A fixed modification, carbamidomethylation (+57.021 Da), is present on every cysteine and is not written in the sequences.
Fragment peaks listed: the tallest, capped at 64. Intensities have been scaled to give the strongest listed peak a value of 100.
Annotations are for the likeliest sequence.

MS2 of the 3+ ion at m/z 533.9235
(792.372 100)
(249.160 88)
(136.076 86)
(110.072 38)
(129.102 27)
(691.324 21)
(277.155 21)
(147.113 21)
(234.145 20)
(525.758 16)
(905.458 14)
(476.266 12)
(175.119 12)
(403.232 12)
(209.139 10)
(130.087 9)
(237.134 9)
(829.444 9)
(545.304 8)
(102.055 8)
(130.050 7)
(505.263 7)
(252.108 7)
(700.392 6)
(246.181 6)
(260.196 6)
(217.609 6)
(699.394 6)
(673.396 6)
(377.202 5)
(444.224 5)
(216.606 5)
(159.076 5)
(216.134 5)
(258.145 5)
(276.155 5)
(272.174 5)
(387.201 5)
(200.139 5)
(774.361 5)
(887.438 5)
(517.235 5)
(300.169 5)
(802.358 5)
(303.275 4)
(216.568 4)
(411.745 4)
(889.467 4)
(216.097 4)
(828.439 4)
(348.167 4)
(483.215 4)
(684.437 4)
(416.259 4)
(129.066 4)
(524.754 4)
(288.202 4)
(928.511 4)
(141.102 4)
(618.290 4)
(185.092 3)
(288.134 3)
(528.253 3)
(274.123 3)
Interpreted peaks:
175.119	y1 +R
288.202	y2 +I
416.259	y3 +Q
545.304	y4 +E
673.396	y5 +K
889.467	y7 +SE
618.290	y10++ +CGE
252.108	b2 +HN
348.167	b3-NH3
528.253	precursor-NH3+++
102.055	immonium E
110.072	immonium H
Proposed peptide: HNLCGESEKEQIR, 0.90
Formula: C64H106N22O24S
Mass error: +1.0 ppm
Organism: Homo sapiens
Observed mass: 1598.749 Da
Probably mixed in: YLTGEQTEK, charge 2, m/z 534.76; its peaks: y1 147.113, y2 276.155, b2 277.155, y3 377.202, y4 505.263, y6 691.324, y7 792.372, y8 905.458

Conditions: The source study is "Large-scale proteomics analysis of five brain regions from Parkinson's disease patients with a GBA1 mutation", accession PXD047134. The origin of the sample is Homo sapiens. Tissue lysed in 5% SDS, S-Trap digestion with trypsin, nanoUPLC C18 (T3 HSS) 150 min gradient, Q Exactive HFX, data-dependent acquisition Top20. Digested with trypsin. MS/MS fragmentation: HCD.